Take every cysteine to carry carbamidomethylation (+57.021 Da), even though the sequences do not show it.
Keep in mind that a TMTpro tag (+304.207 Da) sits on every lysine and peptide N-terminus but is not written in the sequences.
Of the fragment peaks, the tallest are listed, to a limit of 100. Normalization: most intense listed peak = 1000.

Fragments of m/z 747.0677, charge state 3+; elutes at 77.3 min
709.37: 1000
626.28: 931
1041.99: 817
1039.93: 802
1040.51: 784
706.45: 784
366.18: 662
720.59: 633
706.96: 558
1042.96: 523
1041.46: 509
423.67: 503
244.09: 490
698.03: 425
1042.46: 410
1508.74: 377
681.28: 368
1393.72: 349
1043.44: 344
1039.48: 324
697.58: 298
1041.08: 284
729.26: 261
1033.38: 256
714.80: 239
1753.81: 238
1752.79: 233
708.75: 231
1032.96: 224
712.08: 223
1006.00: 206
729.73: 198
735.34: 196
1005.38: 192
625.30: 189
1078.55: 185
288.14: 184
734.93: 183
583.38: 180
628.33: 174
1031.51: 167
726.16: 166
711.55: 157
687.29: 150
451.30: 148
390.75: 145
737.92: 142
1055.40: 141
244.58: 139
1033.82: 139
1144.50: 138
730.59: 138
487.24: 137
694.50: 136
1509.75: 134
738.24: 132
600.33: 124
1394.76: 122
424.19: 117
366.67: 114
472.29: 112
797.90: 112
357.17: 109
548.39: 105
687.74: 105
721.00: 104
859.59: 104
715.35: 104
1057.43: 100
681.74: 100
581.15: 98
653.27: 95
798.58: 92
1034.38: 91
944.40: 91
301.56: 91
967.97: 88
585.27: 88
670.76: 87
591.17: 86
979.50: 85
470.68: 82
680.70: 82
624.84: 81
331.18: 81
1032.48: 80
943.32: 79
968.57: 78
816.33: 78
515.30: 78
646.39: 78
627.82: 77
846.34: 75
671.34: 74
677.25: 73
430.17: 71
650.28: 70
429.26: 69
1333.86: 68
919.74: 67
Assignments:
* 244.09 = y4(2+)
* 331.18 = y2
* 366.18 = y6(2+)
* 423.67 = y7(2+)
* 430.17 = y3
* 472.29 = y8-H2O(2+)
* 487.24 = y4
* 515.30 = b2
* 581.15 = y10(2+)
* 583.38 = b8(2+)
* 585.27 = y5-NH3
* 600.33 = a3
* 628.33 = b3
* 697.58 = b10(2+)
* 729.26 = b4
* 816.33 = b5
* 846.34 = y7
* 919.74 = y16(2+)
* 943.32 = y8-H2O
* 979.50 = b6
* 1033.38 = b16(2+)
* 1078.55 = b7
* 1393.72 = b10
* 1394.76 = b10 isotope
* 1508.74 = b11
* 1509.75 = b11 isotope
* 1752.79 = b13
* 1753.81 = b13 isotope
Proposed sequence: PLITSYVSLDDEDGVRR [99%]
Modified residues: only the fixed ones | Chemical formula: C91[13C]7H160N24[15N]2O33 | Monoisotopic mass: 2238.1817 Da | Precursor mass error: -0.2 ppm | Explained intensity: 25% | Backbone bonds with an ion: 14 of 16 | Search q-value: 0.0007 | Species: Streptomyces formicae | Stretches of unproven order: L9-D10, E12-D13

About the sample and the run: Species sampled: Streptomyces formicae. Conditions of this sample: material: whole-cell biomass; medium: SFM agar; time: 5 days growth. Proteolytic enzyme: trypsin. Instrument: Orbitrap Eclipse; fragmentation: CID. Expect fragment mass errors of up to 0.5 m/z.